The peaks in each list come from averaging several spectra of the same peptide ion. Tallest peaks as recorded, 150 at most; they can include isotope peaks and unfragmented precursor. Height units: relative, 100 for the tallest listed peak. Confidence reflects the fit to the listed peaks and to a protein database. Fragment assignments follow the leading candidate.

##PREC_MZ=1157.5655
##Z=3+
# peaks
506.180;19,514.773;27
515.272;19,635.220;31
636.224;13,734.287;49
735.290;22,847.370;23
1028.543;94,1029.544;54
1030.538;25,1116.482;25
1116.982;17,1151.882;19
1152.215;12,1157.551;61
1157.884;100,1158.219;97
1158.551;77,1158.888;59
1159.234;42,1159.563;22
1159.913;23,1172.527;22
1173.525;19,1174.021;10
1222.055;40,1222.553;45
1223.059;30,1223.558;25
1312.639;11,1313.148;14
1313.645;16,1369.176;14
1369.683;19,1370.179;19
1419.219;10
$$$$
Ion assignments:
- 506.180: b5
- 514.773: y10^2
- 515.272: y10^2 M+1
- 635.220: b6
- 636.224: b6 M+1
- 734.287: b7
- 735.290: b7 M+1
- 847.370: b8
- 1028.543: y10
- 1029.544: y10 M+1
- 1030.538: y10 M+2
- 1151.882: parent-17^3
- 1152.215: parent-17^3 M+1
- 1157.551: parent^3
- 1157.884: parent^3 M+1
- 1158.219: parent^3 M+2
- 1158.551: parent^3 M+3
- 1172.527: b21^2
- 1222.055: b22^2
- 1222.553: b22^2 M+1
- 1223.059: b22^2 M+2
- 1223.558: b22^2 M+3
- 1312.639: y24^2
- 1313.148: y24^2 M+1
- 1313.645: y24^2 M+2
- 1369.176: y25^2
- 1369.683: y25^2 M+1
- 1370.179: y25^2 M+2
Candidate: DFDGAEVLDSTELLVHDC(+57.02)DVLVPC(+57.02)ALGGVLNK
Confidence: weak

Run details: Taxonomy: Zea mays. Fragmentation used: CID.